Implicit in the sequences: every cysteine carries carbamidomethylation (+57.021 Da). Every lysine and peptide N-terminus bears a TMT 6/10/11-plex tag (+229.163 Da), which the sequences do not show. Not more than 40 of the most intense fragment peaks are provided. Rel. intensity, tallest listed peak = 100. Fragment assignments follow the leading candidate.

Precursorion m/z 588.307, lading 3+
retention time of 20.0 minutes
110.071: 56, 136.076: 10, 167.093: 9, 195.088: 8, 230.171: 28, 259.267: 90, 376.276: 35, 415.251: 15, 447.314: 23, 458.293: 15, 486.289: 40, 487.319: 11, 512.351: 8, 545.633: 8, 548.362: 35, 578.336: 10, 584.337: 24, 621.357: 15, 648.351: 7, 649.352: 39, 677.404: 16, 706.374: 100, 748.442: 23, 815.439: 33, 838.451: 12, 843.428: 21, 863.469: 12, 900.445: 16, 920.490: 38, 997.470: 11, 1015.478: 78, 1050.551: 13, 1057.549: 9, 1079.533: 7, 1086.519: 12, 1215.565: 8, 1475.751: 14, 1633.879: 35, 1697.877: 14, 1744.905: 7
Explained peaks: {"110.071": "immonium H", "136.076": "immonium Y", "167.093": "int(GH-CO)", "195.088": "int(GH)", "230.171": "whole tag", "376.276": "y1", "415.251": "b2", "447.314": "y2", "458.293": "a3", "486.289": "b3", "548.362": "y3", "621.357": "a4", "649.352": "b4", "677.404": "y4", "706.374": "b5", "748.442": "y5", "815.439": "a6", "843.428": "b6", "863.469": "y6", "920.490": "y7", "997.470": "b8-H2O", "1015.478": "b8", "1057.549": "y8", "1086.519": "b9", "1215.565": "b10"}
Putative peptide: ANAYGHGDAETAK
Probability: 99%
Runners-up: none in contention
Modified residues: only the fixed ones
Calculated monoisotopic mass: 1761.9052 Da
Bond coverage: 11 of 12
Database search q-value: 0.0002
Precursor neutral mass: 1761.899 Da
Order not shown by the fragments: A1-N2

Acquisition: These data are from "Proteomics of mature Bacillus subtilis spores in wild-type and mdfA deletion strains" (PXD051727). The material is from Bacillus subtilis PY79. Sample details: strain: PY79; material: mature spores; extract: high pH reversed-phase peptide fraction; fraction: 2. Enzymatic digestion was performed using trypsin. Recorded on Orbitrap Fusion.